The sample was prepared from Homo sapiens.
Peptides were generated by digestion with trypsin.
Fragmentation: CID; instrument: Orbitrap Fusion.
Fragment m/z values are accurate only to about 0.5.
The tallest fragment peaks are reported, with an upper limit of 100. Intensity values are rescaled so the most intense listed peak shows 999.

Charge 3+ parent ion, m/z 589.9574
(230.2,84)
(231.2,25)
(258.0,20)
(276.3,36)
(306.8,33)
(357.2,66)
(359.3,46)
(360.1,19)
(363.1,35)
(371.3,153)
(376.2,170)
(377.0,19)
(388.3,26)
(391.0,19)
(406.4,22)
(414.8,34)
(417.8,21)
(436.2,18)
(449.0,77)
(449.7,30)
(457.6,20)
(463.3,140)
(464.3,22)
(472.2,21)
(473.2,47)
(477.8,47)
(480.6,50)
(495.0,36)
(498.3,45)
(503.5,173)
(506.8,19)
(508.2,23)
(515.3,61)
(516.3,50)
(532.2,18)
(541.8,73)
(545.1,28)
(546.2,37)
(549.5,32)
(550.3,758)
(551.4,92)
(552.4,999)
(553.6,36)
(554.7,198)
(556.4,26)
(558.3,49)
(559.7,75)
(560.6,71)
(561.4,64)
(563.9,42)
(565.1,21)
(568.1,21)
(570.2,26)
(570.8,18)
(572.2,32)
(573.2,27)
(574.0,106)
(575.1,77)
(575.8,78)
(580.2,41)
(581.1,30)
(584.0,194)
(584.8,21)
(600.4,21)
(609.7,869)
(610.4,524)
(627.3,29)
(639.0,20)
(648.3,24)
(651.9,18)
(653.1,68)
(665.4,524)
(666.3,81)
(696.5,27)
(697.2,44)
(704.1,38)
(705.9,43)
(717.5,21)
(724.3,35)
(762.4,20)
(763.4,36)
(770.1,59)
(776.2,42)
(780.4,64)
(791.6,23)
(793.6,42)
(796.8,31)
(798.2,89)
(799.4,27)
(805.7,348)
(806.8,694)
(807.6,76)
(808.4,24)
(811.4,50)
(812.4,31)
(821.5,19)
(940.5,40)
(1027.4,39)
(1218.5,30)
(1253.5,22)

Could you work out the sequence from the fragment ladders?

The 3+ precursor ion, m/z 589.9574, has neutral mass 1766.850 Da.

y series (read from the C-terminus; start 19.018, water plus a proton):
y1 376.2: +357.2 = K(+229.16)
y2 463.3: +87.1 = S
y3 550.3: +87.0 = S
y4 665.4: +115.1 = D
y5 780.4: +115.0 = D
y6 940.5: +160.1 = C(+57.02)
y7 1027.4: +86.9 = S
y9 1253.5: +226.1 = a gap (could be E + P, or L/I + L/I, in either order)
The last y ion falls 514.4 short of MH+, which corresponds to a gap (could be E + R, or V + W, after taking off the terminal +229.16, in either order)

Reading the b ions from the N-terminus, with a proton (1.007) as the start:
b2 515.3: +514.3 = a gap (could be E + R, or V + W, after taking off the terminal +229.16, in either order)
b? 1218.5: +703.2 = a gap that this step does not resolve
Remaining mass between the last b ion and MH+ - H2O: 531.3 = a gap that this step does not resolve

So far the sequence reads [514.3][226.1]SC[+57.0215]DDSSK[+229.1629], with masses in place of the unread parts.

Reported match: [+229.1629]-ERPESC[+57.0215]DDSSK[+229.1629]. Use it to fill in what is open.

Gap 514.3 -> [+229.1629]-ER (514.307)
Gap 226.1 -> PE (226.095)
Calculated mass 1766.851 Da; observed 1766.850 Da.

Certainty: 99%
Interpreted peaks: {"371.3": "b4++", "376.2": "y1", "377.0": "y1 13C", "463.3": "y2", "464.3": "y2 13C", "515.3": "b2", "550.3": "y3", "551.4": "y3 13C", "552.4": "b7++", "584.0": "precursor-H2O+++", "609.7": "b8++", "665.4": "y4", "666.3": "y4 13C", "780.4": "y5", "940.5": "y6", "1027.4": "y7", "1218.5": "b8", "1253.5": "y9"}